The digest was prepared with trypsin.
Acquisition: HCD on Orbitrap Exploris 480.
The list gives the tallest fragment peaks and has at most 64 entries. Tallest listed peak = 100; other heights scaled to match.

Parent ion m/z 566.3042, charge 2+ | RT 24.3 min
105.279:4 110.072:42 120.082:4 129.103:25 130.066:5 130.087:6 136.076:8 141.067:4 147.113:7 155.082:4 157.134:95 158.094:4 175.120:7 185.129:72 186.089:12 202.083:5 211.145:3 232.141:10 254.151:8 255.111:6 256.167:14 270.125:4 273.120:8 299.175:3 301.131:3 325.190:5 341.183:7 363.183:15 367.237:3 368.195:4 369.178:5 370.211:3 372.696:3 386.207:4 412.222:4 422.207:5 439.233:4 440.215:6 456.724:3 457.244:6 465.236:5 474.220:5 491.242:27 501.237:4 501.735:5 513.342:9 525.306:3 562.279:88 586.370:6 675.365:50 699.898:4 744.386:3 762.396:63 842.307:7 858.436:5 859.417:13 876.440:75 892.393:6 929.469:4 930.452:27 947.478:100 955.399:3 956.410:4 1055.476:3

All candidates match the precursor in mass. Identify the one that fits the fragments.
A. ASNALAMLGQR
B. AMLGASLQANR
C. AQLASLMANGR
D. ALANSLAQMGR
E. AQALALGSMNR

Best fit: D
Match counts for b and y ions: 4 for A, 1 for B, 2 for C, 13 for D and 1 for E.

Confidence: 0.99
Fragment annotation:
| m/z | ion |
|---|---|
| 157.134 | a2 |
| 158.094 | y1-NH3 |
| 175.120 | y1 |
| 185.129 | b2 |
| 186.089 | int. AN |
| 202.083 | int. NS |
| 232.141 | y2 |
| 255.111 | int. ANS-H2O |
| 256.167 | b3 |
| 273.120 | int. ANS |
| 299.175 | int. LAN |
| 363.183 | y3 |
| 370.211 | b4 |
| 372.696 | y7-H2O++ |
| 386.207 | int. LANS |
| 439.233 | b5-H2O |
| 440.215 | b5-NH3 |
| 457.244 | b5 |
| 465.236 | y9-H2O++ |
| 474.220 | y4-NH3 |
| 491.242 | y4 |
| 562.279 | y5 |
| 675.365 | y6 |
| 744.386 | y7-H2O |
| 762.396 | y7 |
| 858.436 | y8-H2O |
| 859.417 | y8-NH3 |
| 876.440 | y8 |
| 929.469 | y9-H2O |
| 930.452 | y9-NH3 |
| 947.478 | y9 |